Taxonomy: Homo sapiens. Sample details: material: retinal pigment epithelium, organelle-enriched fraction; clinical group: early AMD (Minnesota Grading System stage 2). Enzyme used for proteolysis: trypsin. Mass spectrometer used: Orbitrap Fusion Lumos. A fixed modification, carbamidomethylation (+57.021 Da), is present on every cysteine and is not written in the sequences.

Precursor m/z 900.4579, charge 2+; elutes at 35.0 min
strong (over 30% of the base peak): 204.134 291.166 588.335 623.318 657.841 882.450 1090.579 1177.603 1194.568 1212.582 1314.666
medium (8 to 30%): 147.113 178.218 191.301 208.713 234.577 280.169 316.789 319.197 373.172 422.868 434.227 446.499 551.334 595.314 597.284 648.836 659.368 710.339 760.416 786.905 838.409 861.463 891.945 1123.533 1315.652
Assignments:
m/z 147.113: y1
m/z 204.134: y2
m/z 291.166: y3
m/z 588.335: y6
m/z 659.368: y7
m/z 760.416: y8
m/z 861.463: y9
m/z 1090.579: y12
m/z 1177.603: y13
m/z 1314.666: y14
m/z 657.841: y14^2+
m/z 373.172: b4
m/z 623.318: b6
m/z 710.339: b7
m/z 838.409: b9
m/z 1212.582: b13
m/z 648.836: y14-H2O^2+
m/z 1123.533: b12-H2O
m/z 1194.568: b13-H2O
m/z 891.945: prec-NH3^2+
Interpretation: LDSGIHSGATTTAPSLSGK
Conf.: near certain, 99%
PTMs: none | Chemical formula: C75H126N22O29 | Theoretical neutral mass: 1798.9061 Da | Bonds covered: 12 of 18 | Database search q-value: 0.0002 | Protein match: Catenin beta-1 (CTNNB1, P35222) | Position in protein: 31-49 | Cleavage: one end was not made by the enzyme